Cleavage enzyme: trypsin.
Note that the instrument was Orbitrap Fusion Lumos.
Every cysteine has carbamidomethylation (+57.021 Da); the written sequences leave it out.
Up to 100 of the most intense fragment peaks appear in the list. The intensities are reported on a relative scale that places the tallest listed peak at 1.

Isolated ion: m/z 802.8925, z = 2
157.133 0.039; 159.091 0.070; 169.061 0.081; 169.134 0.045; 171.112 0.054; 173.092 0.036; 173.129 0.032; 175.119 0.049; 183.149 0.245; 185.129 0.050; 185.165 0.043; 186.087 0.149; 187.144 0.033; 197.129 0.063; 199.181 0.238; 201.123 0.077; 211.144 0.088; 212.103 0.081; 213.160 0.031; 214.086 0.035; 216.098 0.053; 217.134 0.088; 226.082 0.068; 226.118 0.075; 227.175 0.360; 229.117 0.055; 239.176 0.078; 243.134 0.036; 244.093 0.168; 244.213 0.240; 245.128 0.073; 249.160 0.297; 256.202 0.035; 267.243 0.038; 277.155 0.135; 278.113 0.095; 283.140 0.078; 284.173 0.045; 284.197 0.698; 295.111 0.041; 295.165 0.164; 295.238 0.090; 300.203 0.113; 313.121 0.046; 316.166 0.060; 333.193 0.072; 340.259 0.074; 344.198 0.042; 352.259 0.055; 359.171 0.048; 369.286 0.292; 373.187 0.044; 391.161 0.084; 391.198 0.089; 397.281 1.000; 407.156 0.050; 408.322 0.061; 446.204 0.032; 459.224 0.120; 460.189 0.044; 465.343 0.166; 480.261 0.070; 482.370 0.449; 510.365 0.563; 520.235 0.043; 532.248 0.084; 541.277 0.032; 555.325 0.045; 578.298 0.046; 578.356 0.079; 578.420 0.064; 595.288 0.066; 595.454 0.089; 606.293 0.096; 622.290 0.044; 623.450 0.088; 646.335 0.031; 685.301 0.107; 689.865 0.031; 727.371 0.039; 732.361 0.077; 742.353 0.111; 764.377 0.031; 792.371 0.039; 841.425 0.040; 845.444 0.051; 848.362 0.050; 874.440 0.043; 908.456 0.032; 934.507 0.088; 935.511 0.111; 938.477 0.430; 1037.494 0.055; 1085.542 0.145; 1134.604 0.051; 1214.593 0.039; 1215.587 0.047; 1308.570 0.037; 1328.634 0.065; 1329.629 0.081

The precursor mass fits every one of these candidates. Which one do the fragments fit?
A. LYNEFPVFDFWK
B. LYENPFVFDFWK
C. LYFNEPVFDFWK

Best fit: A

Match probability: 99%
Marked peaks:
- 333.193: y2
- 480.261: y3
- 595.288: y4
- 742.353: y5
- 841.425: y6
- 938.477: y7
- 1085.542: y8
- 1214.593: y9
- 1328.634: y10
- 277.155: b2
- 391.198: b3
- 520.235: b4
- 316.166: y2-17
- 373.187: b3-18
- 249.160: a2
- 159.091: imm(W)
- 1215.587: y9 13C
- 1329.629: y10 13C